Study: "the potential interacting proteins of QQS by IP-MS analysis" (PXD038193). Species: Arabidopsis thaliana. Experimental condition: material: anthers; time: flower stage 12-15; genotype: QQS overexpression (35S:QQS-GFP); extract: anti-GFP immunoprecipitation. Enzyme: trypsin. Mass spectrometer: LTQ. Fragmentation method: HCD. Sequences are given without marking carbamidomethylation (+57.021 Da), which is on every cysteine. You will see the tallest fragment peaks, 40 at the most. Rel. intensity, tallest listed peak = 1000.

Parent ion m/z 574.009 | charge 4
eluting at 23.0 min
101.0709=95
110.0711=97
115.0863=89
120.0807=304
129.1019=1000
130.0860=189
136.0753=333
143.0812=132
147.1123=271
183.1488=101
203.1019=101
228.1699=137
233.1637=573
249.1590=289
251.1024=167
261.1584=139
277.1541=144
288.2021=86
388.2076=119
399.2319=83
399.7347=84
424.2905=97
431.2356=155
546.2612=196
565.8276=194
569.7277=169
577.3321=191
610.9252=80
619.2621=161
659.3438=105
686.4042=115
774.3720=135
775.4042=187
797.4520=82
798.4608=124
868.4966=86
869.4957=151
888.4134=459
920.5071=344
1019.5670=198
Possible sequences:
#1 TTIFHENNVVTGCHYCQGR (0.60)
Neutral mass: 2292.007 Da
Ions assigned: 136.0753 immonium Y, 120.0807 immonium F, 569.7277 y9(2+), 619.2621 y10(2+), 203.1019 b2, 110.0711 immonium H, 101.0709 immonium Q, 610.9252 y15(3+)